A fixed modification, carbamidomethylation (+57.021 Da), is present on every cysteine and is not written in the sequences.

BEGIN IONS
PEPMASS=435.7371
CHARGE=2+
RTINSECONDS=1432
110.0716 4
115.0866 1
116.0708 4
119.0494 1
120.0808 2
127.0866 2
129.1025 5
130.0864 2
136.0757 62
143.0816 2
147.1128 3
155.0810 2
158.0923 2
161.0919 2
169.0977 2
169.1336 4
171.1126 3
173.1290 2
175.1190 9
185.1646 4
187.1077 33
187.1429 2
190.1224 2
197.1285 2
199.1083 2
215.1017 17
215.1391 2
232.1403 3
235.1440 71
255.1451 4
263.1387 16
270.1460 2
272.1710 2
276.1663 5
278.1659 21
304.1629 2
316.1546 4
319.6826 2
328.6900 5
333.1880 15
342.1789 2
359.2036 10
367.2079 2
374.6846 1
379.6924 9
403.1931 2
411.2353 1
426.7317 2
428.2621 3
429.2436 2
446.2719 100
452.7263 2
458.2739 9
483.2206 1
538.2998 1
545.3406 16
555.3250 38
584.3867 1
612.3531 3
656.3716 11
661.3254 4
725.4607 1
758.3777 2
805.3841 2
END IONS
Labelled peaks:
175.1190: y1 +R
272.1710: y2 +P
359.2036: y3 +S
458.2739: y4 +V
555.3250: y5 +P
278.1659: y5++
656.3716: y6 +T
328.6900: y6++
215.1017: b2 +DV
158.0923: y1-NH3
255.1451: y2-NH3
342.1789: y3-NH3
538.2998: y5-NH3
319.6826: y6-H2O++
187.1077: a2
426.7317: prec-H2O++
Peptide matches:
1. DVTPVSPR (prob. 0.99)
PTMs: none | Calculated mass: 869.4607 Da | Mass error: -1.2 ppm | Intensity explained: 30% | Bonds covered: 6 of 7 | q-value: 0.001 | Taxon: Toxoplasma gondii | Observed mass: 869.460 Da

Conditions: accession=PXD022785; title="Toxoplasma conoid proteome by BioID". Organism(s): Toxoplasma gondii RH. Recorded for this sample: strain: RH Δku80 TATi; material: tachyzoites; treatment: biotin; dose: 150 µM; time: 24 h; medium: ED1 medium in human foreskin fibroblasts; extract: streptavidin pulldown. Cleaved with trypsin. Spectrometer: Q Exactive.